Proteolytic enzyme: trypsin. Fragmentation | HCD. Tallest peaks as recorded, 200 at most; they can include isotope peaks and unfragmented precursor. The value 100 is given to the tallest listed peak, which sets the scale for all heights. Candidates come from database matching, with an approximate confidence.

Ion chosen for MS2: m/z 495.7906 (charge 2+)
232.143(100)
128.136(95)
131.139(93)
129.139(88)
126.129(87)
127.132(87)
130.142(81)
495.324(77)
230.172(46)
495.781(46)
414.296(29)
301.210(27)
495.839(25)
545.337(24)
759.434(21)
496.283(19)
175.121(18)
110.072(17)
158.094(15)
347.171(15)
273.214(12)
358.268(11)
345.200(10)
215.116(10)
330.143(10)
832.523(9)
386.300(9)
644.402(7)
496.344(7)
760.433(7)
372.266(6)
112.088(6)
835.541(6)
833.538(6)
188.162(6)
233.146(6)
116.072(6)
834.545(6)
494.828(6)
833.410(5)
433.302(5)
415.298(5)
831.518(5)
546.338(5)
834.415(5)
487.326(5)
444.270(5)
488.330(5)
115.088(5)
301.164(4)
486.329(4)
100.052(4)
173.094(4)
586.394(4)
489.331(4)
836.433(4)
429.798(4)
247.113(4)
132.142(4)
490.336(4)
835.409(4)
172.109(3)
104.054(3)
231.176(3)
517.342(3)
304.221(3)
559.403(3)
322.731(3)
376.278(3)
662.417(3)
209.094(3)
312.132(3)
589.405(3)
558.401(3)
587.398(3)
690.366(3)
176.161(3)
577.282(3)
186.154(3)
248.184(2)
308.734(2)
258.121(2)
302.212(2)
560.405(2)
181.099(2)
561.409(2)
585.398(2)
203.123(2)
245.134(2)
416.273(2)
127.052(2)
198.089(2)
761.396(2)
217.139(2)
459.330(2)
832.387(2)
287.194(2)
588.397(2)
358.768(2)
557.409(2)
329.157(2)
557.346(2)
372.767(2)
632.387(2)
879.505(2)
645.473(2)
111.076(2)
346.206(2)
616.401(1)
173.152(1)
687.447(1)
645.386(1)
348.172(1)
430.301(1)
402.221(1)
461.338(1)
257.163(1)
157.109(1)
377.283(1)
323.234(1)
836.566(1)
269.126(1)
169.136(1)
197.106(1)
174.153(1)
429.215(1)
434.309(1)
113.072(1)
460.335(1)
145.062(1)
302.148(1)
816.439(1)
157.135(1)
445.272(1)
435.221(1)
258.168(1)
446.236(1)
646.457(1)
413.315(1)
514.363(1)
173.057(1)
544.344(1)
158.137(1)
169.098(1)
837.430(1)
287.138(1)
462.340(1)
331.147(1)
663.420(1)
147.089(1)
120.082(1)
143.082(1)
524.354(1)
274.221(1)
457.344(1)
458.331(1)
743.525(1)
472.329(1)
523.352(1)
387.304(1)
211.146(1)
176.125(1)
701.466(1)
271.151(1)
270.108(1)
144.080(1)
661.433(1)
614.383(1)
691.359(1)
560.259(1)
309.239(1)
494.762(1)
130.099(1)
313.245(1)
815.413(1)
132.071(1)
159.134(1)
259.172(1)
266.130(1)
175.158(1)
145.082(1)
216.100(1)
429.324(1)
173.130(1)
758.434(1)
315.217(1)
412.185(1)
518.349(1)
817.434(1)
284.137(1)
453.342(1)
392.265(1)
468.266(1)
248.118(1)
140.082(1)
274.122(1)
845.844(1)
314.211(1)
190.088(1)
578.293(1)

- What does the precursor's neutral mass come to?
  Mass (neutral) 989.567 Da, computed as (m/z − 1.00728) × 2.

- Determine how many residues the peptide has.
  A total of 7 residues.

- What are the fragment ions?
  immonium M at 104.05; immonium R-NH3 at 112.09; reporter ion at 126.13; reporter ion at 127.13; reporter ion at 128.14; reporter ion at 129.14; reporter ion at 130.14; reporter ion at 131.14; reporter ion 13C at 132.14; internal-N[Deamidated]G-CO at 145.06; y1-H2O+ at 157.11; y1-NH3+ at 158.09; internal-N[Deamidated]G at 173.06; y1+ at 175.12; y1+ 13C at 176.13; y2-NH3+ at 215.12; internal-IM-CO at 217.14; intact tag at 230.17; intact tag 13C at 231.18; y2+ at 232.14; y2+ 13C at 233.15; internal-IM at 245.13; a1+ at 273.21; b1+ at 301.21; b1+ 13C at 302.21; y3-H2O+ at 329.16; y3-NH3+ at 330.14; y3-NH3+ 13C at 331.15; y3+ at 347.17; y3+ 13C at 348.17; a2+ at 386.30; a2+ 13C at 387.30; b2+ at 414.30; b2+ 13C at 415.30; y4-NH3+ at 429.22; y4+ at 446.24; a3+ at 517.34; a3+ 13C at 518.35; b3+ at 545.34; b3+ 13C at 546.34; y5-NH3+ at 560.26; y5+ at 577.28; b4+ at 644.40; y6+ at 690.37; b5+ at 759.43; b5+ 13C at 760.43

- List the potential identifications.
    [TMT6plex]-AIMVN[Deamidated]GR | confident, 99%